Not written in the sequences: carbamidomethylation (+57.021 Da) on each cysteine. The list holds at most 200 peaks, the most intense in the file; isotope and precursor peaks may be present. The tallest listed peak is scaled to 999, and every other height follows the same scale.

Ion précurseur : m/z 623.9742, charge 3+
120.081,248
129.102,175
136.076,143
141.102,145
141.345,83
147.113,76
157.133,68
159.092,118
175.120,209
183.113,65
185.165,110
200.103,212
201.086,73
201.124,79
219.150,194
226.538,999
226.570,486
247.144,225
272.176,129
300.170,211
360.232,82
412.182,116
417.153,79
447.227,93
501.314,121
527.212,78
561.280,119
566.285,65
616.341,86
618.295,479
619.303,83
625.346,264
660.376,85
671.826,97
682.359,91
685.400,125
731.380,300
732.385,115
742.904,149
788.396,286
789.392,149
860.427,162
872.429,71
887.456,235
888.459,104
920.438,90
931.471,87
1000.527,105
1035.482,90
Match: IWLDPGEQAEIGNANSR
Certainty: 0.99
Modified residues: none
Elemental formula: C80H124N24O28
Mass error: -0.5 ppm
Explained intensity: 30%
Protein match: Ribosomal protein L19 (FOMPIDRAFT_1024798, S8F8X1)
Residues: 22-38
Neutral mass: 1868.901 Da
Residues the ladder does not order: I1-W2, L3-D4, P5-G6, E7-Q8, A14-S16
Peak labels:
159.09 imm(W)
175.12 y1
272.18 a2
300.17 b2
412.18 PGEQ internal
447.23 y4
561.28 y5
618.30 y6
619.30 y6 13C
671.83 y13(2+)
682.36 b6
731.38 y7
732.39 y7 13C
860.43 y8
931.47 y9
Another precursor seems to contribute: FVIVGDDVAVGR [z=2] - b2 247.14, b3 360.23, y5 501.31, y6 616.34, y8 788.40, y9 887.46

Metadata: Material from Fomitopsis pinicola was analysed. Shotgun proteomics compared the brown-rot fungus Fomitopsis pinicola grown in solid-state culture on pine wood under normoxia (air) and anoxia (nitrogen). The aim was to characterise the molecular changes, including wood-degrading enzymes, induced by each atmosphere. Protein cleavage by trypsin. What were the spectra measured on? Orbitrap Exploris 480.